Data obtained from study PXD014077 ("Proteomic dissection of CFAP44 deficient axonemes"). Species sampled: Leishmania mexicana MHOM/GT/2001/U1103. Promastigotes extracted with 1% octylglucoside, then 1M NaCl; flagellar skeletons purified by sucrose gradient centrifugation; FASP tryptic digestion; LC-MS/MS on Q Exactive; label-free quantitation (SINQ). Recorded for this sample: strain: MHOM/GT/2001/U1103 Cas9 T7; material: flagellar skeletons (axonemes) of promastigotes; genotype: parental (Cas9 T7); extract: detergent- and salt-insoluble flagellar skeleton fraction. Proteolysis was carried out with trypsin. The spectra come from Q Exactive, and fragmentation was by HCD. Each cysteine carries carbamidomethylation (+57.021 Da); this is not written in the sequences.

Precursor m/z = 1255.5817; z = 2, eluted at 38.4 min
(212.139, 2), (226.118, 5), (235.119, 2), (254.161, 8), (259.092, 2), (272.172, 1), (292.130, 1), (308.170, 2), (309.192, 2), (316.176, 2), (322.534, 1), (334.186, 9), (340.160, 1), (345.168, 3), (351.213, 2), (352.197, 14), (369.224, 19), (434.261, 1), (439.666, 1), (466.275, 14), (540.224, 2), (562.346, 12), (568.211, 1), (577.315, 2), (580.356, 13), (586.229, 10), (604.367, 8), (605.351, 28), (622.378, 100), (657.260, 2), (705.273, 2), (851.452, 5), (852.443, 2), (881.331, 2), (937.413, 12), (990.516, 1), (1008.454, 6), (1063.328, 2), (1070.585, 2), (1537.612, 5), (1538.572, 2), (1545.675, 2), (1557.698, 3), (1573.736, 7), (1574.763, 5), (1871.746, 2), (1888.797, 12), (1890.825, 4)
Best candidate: ITHPQGGMDAPYFEDNDPRPPR
ID confidence: very likely, 90%
PTMs: none | Monoisotopic mass: 2509.1445 Da | Precursor mass error: +1.7 ppm | From protein: Flagellum targeting protein kharon1 (LMXM_36_5850, E9AU20) | Observed mass: 2509.149 Da
Peak labels: 226.118 [PQ internal]; 235.119 [HP internal]; 254.161 [y2-H2O]; 272.172 [y2]; 334.186 [b3-H2O]; 340.160 [PQGG internal]; 351.213 [y3-H2O]; 352.197 [b3]; 369.224 [y3]; 577.315 [b5]; 586.229 [PQGGMD internal]; 605.351 [y5-NH3]; 622.378 [y5]; 851.452 [y7]; 937.413 [b9]; 1008.454 [b10]; 1573.736 [y13]; 1871.746 [b17-NH3]; 1888.797 [b17]